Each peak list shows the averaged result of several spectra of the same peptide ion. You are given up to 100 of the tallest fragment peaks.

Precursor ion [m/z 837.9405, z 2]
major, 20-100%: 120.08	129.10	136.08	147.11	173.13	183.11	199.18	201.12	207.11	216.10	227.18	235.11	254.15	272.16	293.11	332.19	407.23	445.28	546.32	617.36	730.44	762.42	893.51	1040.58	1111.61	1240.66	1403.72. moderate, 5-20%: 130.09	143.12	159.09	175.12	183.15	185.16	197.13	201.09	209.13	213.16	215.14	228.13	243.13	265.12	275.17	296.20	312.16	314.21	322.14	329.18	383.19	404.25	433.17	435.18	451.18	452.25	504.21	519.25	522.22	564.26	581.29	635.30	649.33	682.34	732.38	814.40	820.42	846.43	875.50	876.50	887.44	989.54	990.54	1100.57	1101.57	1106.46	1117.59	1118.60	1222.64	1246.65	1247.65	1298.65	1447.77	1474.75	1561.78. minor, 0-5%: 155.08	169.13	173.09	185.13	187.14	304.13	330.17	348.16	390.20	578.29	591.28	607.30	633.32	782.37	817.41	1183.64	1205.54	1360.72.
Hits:
1. LSAYEAFYLATLGGAK: near certain, 99%
PTMs: none | Molecular formula: C79H119N17O23 | Calculated monoisotopic mass: 1673.8665 Da | Matched intensity: 69% | Protein: Guanine deaminase (guaD, P76641) | Location: 354-369 | Species: Escherichia coli | Residues the ladder does not order: G14-A15
Annotation:
147.11	y1
275.17	y3
332.19	y4
445.28	y5
546.32	y6
617.36	y7
730.44	y8
893.51	y9
1040.58	y10
1111.61	y11
1240.66	y12
1403.72	y13
1474.75	y14
1561.78	y15
201.12	b2
272.16	b3
564.26	b5
635.30	b6
782.37	b7
129.10	y1-H2O
130.09	y1-NH3
875.50	y9-H2O
1222.64	y12-H2O
183.11	b2-H2O
254.15	b3-H2O
173.13	a2
607.30	a6
155.08	internal-AT-H2O
173.09	internal-AT
185.13	internal-LA
187.14	internal-TL-CO
197.13	internal-TL-H2O
201.09	internal-EA
207.11	internal-AY-CO
215.14	internal-TL
228.13	internal-LGG
235.11	internal-AY
265.12	internal-YE-CO
293.11	internal-YE
304.13	internal-SAY-H2O
322.14	internal-SAY
329.18	internal-TLGG
348.16	internal-EAF
435.18	internal-AYEA
451.18	internal-SAYE
120.08	immonium F
136.08	immonium Y

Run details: Taxonomy: Escherichia coli. Peptide fragmentation: HCD.